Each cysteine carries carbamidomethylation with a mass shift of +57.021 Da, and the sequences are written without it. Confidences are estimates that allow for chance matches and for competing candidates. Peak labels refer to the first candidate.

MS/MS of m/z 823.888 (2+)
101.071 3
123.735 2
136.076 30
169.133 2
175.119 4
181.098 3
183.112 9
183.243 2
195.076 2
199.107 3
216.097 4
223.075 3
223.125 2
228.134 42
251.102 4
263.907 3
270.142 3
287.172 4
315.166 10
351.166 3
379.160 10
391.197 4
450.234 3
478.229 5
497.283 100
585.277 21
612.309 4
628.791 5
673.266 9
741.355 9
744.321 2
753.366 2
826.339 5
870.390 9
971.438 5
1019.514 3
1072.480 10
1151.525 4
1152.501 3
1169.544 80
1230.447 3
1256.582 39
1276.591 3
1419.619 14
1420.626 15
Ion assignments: [(175.119, "y1"), (497.283, "y5"), (612.309, "y6"), (741.355, "y7"), (870.390, "y8"), (971.438, "y9"), (1072.480, "y10"), (1169.544, "y11"), (585.277, "y11++"), (1256.582, "y12"), (628.791, "y12++"), (228.134, "b3"), (391.197, "b4"), (478.229, "b5"), (1151.525, "y11-H2O"), (101.071, "a2"), (450.234, "a5"), (181.098, "PT-H2O internal"), (199.107, "PT internal"), (251.102, "YS internal"), (673.266, "PTTEED internal"), (136.076, "Y immonium")]
Hits:
* GAVYSPTTEEDPGPAR (confidence 0.99)
Modified residues: none | Formula: C70H107N19O27 | Calculated monoisotopic mass: 1645.7584 Da | Cleavages seen: 10 of 15 | Source protein: CKLF-like MARVEL transmembrane domain-containing protein 6 (CMTM6, Q9NX76) | Precursor neutral mass: 1645.761 Da | Order taken from the database: G1-V3, P12-A15

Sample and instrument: The analysed material came from Homo sapiens. Experimental condition: fraction: 04. Fragmentation type: HCD.